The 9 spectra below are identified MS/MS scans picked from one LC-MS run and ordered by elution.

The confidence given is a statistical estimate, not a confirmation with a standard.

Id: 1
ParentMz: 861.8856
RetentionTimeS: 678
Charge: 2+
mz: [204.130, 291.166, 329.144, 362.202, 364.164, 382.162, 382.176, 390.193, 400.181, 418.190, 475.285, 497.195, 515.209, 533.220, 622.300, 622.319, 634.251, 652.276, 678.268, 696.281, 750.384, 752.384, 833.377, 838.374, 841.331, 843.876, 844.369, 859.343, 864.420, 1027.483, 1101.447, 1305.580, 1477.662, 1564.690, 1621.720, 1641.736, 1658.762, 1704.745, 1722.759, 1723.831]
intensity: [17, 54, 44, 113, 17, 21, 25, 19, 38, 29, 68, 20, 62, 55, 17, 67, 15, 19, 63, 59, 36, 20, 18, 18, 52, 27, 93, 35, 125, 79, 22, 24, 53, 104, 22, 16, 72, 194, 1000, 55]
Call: GTSTADYYNQM[Oxidation]IASGK
Assignment confidence: 0.99
Next best: n/a
Chemical formula: C72H111N19O28S
Assigned peaks: prec (1722.759), y8 (864.420), y4 (362.202), y14 (1564.690), y9 (1027.483), y5 (475.285), y6 (622.319), b7-H2O (678.268), b6-H2O (515.209), b7 (696.281), b6 (533.220), y3 (291.166), y13 (1477.662), b8-H2O (841.331), b4-H2O (329.144), b5-H2O (400.181), y7 (750.384), b8 (859.343), b5 (418.190), y11 (1305.580), b10 (1101.447), y15²⁺ (833.377)

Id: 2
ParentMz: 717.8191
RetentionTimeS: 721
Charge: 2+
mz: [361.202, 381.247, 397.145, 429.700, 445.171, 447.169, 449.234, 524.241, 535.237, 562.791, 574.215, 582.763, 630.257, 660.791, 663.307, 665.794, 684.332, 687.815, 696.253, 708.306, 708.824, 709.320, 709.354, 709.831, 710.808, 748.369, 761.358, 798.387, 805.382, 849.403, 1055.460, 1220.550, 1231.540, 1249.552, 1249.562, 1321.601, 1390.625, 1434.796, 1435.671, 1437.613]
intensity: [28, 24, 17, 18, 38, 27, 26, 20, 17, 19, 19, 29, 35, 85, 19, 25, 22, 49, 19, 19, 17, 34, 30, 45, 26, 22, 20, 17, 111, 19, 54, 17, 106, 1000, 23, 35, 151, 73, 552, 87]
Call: NAPSMEGC[Carbamidomethyl]NIVDK
Assignment confidence: 0.90
Next best: n/a
Chemical formula: C57H95N17O22S2
Assigned peaks: y11 (1249.552), y7 (805.382), y11-H2O (1231.540), y12²⁺ (660.791), int PSME (445.171), b6 (630.257), prec-NH3²⁺ (709.320), y3 (361.202), y6 (748.369), y9-H2O²⁺ (524.241), prec-H2O²⁺ (708.824)

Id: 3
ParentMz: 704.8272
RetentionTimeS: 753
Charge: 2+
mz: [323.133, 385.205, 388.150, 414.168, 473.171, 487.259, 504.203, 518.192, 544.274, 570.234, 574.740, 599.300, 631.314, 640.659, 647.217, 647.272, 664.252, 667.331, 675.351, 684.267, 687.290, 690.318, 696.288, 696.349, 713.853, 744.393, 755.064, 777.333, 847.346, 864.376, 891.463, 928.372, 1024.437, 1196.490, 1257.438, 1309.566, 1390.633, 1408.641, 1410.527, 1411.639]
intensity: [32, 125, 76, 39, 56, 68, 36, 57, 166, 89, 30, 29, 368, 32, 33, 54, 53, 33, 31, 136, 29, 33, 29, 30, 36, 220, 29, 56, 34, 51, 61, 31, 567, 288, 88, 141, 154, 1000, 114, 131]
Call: VLGDPNQDEYMK
Assignment confidence: 0.90
Next best: n/a
Chemical formula: C60H93N15O22S
Assigned peaks: prec (1408.641), y8 (1024.437), y10 (1196.490), y11 (1309.566), b4 (385.205), y9²⁺ (570.234), y8-NH3²⁺ (504.203)

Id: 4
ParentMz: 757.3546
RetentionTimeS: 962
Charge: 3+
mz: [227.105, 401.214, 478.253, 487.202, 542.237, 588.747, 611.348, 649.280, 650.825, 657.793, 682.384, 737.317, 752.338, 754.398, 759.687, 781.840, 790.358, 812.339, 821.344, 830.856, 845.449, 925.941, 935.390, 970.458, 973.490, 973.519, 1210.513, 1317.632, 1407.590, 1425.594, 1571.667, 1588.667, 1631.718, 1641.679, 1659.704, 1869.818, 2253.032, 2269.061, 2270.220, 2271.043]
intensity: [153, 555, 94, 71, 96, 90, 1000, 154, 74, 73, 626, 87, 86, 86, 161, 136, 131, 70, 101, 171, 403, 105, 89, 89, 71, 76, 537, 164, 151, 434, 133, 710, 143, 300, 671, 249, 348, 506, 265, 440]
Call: TSGHFPYYQESQYAPIPER
Assignment confidence: 0.90
Next best: n/a
Chemical formula: C104H144N26O32
Assigned peaks: y5 (611.348), b13 (1588.667), b14 (1659.704), y6 (682.384), y3 (401.214), b10 (1210.513), b12 (1425.594), y7 (845.449), b14-H2O (1641.679), b16 (1869.818), y11 (1317.632), b11²⁺ (649.280), b12-H2O (1407.590), a14 (1631.718), b13-NH3 (1571.667), b7 (790.358), b14-H2O²⁺ (821.344), y8-H2O²⁺ (478.253), b8-H2O (935.390), y8 (973.519)

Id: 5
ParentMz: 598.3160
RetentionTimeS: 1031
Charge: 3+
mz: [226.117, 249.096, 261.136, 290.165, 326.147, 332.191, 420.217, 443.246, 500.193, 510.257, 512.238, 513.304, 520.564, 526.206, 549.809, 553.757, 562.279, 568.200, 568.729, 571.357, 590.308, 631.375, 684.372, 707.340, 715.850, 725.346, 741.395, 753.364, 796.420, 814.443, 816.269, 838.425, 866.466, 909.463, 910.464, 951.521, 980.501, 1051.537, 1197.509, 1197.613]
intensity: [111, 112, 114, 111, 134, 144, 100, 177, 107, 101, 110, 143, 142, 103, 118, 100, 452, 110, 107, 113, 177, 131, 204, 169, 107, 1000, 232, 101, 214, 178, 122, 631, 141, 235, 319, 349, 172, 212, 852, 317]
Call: ITLANTQAAALYETANK
Assignment confidence: 0.99
Next best: n/a
Chemical formula: C78H129N21O27
Assigned peaks: y6 (725.346), y7 (838.425), y5 (562.279), y8 (909.463), b8-NH3 (796.420), y10 (1051.537), y11²⁺ (590.308), y9 (980.501), y6-H2O (707.340), y3 (332.191), b5 (513.304), b9-H2O (866.466)

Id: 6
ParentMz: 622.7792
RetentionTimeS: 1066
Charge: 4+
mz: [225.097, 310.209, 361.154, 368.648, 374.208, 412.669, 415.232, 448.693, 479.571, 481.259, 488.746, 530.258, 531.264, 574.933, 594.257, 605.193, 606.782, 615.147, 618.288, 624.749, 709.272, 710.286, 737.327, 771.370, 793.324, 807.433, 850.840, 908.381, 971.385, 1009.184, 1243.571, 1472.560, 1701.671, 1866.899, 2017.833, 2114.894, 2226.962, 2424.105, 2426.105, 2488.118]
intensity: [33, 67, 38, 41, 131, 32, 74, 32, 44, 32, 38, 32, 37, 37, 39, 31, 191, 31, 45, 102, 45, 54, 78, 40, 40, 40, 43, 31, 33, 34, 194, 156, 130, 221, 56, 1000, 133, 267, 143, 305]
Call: M[Oxidation]LLPGFIDIHSHGAGGC[Carbamidomethyl]DTC[Carbamidomethyl]DAK
Assignment confidence: 0.90
Next best: n/a
Chemical formula: C104H162N30O35S3
Assigned peaks: y20 (2114.894), prec-CH4SO⁴⁺ (606.782), y14 (1472.560), b3 (374.208), y12²⁺ (624.749), int LPGF (415.232), b3-CH4SO (310.209), y19 (2017.833), prec-H2O⁴⁺ (618.288), y6 (709.272), y16²⁺ (850.840), y15²⁺ (793.324), y5 (594.257), int PGFID (530.258)

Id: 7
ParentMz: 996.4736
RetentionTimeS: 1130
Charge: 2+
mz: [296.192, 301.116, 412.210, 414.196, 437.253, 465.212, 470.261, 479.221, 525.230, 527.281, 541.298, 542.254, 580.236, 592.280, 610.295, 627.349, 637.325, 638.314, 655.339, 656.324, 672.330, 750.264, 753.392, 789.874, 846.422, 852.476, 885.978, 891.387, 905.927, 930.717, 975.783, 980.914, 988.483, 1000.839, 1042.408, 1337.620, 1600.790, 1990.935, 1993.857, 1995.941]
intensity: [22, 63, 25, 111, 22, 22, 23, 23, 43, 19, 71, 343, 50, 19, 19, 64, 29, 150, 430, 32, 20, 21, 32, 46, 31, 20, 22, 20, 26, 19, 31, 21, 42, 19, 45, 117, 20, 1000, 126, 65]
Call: NADIQLPVVEM[Oxidation]SVDSAC[Carbamidomethyl]K
Assignment confidence: 0.90
Next best: n/a
Chemical formula: C82H138N22O31S2
Assigned peaks: b6 (655.339), b5 (542.254), b6-NH3 (638.314), y12 (1337.620), b4 (414.196), b3 (301.116), y5 (580.236), y14²⁺ (789.874), y9 (1042.408), b5-NH3 (525.230), y15²⁺ (846.422), b6-H2O (637.325), int DIQL (470.261), y4 (465.212)

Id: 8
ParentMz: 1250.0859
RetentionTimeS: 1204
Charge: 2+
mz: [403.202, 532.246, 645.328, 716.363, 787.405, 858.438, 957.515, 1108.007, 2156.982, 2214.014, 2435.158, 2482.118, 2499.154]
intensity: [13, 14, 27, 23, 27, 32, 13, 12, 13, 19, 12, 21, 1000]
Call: GIDGPM[Oxidation]SGYNGNVYTVAAALENNR
Assignment confidence: 0.90
Next best: n/a
Chemical formula: C105H163N31O38S
Assigned peaks: prec (2499.154), y8 (858.438), y5 (645.328), y7 (787.405), y6 (716.363), y21 (2214.014), y4 (532.246), y20 (2156.982), y9 (957.515), y3 (403.202)

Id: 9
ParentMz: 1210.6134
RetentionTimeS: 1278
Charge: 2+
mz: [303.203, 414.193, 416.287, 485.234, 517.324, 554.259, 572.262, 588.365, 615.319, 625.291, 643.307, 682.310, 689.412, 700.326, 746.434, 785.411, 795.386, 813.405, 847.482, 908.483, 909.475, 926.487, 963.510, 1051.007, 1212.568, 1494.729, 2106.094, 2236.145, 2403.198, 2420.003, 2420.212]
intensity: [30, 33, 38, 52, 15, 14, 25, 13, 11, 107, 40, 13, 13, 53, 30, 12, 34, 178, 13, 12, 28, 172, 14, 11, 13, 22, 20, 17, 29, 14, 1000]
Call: NAEVASAGILPFC[Carbamidomethyl]QDTGTATIVGK
Assignment confidence: 0.99
Next best: n/a
Chemical formula: C104H170N28O36S
Assigned peaks: prec (2420.212), b9 (813.405), b10 (926.487), b7-H2O (625.291), b8 (700.326), b5 (485.234), b7 (643.307), y4 (416.287), b9-H2O (795.386), b4 (414.193), y3 (303.203), y8 (746.434), b10-NH3 (909.475), b6 (572.262), y14 (1494.729), y21 (2106.094), y5 (517.324), b6-H2O (554.259), y9 (847.482), b8-H2O (682.310), y7 (689.412), y6 (588.365), a9 (785.411), b10-H2O (908.483)

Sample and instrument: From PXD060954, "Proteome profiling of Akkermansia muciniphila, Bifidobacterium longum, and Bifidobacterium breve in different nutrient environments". Organism: Akkermansia muciniphila ATCC BAA-835. Experimental condition: strain: ATCC BAA-835; treatment: monoculture; medium: BHI base medium; material: cell pellet; time: 24 h. The sample was digested using trypsin. The experiment used timsTOF Pro as its mass spectrometer.